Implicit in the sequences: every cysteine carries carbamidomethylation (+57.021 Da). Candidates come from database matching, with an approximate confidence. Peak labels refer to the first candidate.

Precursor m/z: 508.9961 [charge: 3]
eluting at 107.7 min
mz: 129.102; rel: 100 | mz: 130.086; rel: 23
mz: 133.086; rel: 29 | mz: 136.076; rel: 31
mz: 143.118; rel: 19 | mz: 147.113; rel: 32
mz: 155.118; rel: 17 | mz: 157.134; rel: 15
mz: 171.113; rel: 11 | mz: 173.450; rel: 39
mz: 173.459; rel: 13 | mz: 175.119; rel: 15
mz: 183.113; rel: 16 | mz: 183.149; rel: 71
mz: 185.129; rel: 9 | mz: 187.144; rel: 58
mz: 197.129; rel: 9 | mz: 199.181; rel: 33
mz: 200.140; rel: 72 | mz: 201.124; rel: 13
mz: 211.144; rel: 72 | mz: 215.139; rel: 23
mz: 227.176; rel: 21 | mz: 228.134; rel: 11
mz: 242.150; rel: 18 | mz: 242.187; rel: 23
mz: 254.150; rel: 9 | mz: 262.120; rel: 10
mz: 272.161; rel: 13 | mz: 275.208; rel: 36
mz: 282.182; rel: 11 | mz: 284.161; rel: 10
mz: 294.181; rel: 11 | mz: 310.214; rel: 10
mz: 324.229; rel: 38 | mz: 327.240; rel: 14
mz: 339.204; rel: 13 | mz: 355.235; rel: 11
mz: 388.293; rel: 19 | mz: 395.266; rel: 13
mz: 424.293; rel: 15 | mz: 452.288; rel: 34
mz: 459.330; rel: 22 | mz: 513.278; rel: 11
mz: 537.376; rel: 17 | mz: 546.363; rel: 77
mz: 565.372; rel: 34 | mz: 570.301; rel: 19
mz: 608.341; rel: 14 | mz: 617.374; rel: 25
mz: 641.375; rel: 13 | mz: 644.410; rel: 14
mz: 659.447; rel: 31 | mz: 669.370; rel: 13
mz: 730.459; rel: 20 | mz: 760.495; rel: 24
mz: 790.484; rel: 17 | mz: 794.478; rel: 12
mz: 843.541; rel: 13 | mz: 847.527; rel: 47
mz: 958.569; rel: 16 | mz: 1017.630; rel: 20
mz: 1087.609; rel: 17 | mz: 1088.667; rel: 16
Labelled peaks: {"147.113": "y1 +K", "275.208": "y2 +K", "388.293": "y3 +L", "459.330": "y4 +A", "546.363": "y5 +S", "659.447": "y6 +L", "760.495": "y7 +T", "847.527": "y8 +S", "1017.630": "y10 +GI", "1088.667": "y11 +A", "211.144": "b2 +LP", "324.229": "b3 +L", "565.372": "b6 +LAG", "129.102": "y1-18", "130.086": "y1-17", "183.149": "a2", "537.376": "a6", "242.150": "int. LAG", "254.150": "int. LSA-18", "272.161": "int. LSA", "355.235": "int. LLAG", "395.266": "int. PLLA", "452.288": "int. PLLAG"}
Match: LPLLAGISTLSALKK
How sure: 99%
Modifications: none; Chemical formula: C71H129N17O19; Calculated monoisotopic mass: 1523.9651 Da; Precursor error: +0.9 ppm; Share of listed intensity explained: 50%; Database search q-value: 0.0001; From protein: Biotin--[acetyl-CoA-carboxylase] ligase (birA, D5REZ3); Location: 72-86; Protein's organism: Fusobacterium nucleatum; Residues whose order the peaks leave open: L1-P2

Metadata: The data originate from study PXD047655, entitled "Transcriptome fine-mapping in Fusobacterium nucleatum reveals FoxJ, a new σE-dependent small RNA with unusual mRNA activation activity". Sampled organism(s): Fusobacterium nucleatum subsp. nucleatum ATCC 23726. Recorded for this sample: strain: ATCC 23726; material: cells; genome: NZ_CP028109.1. Peptides were produced with trypsin as the protease. Which instrument and fragmentation? Orbitrap Fusion and HCD.